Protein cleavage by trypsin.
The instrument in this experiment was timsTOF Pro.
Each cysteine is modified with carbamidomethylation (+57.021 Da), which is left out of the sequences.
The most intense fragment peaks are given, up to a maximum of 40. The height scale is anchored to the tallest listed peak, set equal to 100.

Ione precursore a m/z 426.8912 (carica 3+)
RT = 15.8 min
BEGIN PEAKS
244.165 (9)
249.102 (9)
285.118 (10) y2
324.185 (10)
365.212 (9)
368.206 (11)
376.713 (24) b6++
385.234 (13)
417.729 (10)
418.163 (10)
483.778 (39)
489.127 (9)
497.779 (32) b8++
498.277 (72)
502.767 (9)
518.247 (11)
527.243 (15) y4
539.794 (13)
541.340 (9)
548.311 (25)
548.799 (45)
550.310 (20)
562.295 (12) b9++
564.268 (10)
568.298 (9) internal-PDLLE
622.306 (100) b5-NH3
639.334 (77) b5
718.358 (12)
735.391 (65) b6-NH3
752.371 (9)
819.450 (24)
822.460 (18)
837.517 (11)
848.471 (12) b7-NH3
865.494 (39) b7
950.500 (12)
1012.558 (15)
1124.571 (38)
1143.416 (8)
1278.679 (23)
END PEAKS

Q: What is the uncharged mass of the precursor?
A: Take the m/z, subtract 1.00728, multiply what remains by 3, and you get 1277.652 Da.

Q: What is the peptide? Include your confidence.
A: NRRPDLLEEH (0.99)